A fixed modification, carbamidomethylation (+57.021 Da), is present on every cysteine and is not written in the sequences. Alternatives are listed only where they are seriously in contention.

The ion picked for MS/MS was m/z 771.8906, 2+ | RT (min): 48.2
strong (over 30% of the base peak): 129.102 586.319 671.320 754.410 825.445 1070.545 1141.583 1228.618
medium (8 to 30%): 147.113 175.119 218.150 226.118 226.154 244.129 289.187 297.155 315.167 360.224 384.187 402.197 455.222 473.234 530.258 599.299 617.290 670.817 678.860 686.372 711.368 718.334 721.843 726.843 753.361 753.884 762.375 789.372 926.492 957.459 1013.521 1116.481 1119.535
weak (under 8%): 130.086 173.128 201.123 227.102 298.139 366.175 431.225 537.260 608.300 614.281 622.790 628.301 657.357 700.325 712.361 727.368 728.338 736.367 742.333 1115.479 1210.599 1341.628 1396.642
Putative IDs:
  ADKSAGSTAPAPEAAAK: 99%
Mods: none | Elemental formula: C64H107N19O25 | Precursor error: -1.2 ppm | Backbone bonds with an ion: 15 of 16 | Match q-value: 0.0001 | Precursor neutral mass: 1541.767 Da | Residues the ladder does not order: P12-E13
Labelled peaks:
- y1-H2O, 129.102
- y1-NH3, 130.086
- y1, 147.113
- y2-NH3, 201.123
- y2, 218.150
- PE internal, 227.102
- DK internal, 244.129
- y3, 289.187
- b3-H2O, 297.155
- b3-NH3, 298.139
- b3, 315.167
- y4, 360.224
- b4-H2O, 384.187
- b4, 402.197
- b5-H2O, 455.222
- b5, 473.234
- b6, 530.258
- y6, 586.319
- b7, 617.290
- y7, 657.357
- y15^2, 678.860
- b8-H2O, 700.325
- b8, 718.334
- y16-H2O^2, 727.368
- y16^2, 736.367
- y8, 754.410
- b9, 789.372
- y9, 825.445
- y10, 926.492
- b11, 957.459
- y11, 1013.521
- y12, 1070.545
- y13, 1141.583
- y14-H2O, 1210.599
- y14, 1228.618

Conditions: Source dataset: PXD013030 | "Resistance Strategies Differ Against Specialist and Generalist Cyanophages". Sample details: organism: Synechococcus; treatment: cyanophage infection. The proteins underwent trypsin digestion. Note that the data were acquired on Q Exactive with HCD fragmentation.